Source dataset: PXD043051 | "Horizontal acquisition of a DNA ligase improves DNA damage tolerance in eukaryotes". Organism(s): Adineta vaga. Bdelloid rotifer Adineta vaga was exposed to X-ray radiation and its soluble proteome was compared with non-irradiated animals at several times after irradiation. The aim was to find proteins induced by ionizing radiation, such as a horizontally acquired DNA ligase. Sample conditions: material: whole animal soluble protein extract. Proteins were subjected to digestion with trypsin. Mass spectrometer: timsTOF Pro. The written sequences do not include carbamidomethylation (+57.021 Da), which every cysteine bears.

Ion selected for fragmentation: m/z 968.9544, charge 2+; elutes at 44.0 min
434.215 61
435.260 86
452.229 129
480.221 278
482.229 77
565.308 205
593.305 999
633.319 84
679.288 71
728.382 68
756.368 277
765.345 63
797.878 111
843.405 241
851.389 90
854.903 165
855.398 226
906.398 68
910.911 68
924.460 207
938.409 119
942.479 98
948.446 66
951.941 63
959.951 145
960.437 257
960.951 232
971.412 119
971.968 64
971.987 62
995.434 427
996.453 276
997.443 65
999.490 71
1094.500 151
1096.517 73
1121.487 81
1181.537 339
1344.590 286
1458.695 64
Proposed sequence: VENHIYSVGSSSMQGWR
Assignment confidence: tentative
Other contenders: VENHLYSVGSSSMQGWR - tentative
These differ only by I and L, which have the same mass.
Identified fragments for the leading candidate:
y7	851.389
y8	938.409
y9	995.434
y10	1094.500
y11	1181.537
y12	1344.590
y14++	797.878
y15++	854.903
b4	480.221
b5	593.305
b6	756.368
b7	843.405
b8	942.479
b9	999.490
y16-NH3++	910.911
b8-H2O	924.460
a4	452.229
a5	565.308
prec-H2O++	959.951
prec-NH3++	960.437
y15++ isotope	855.398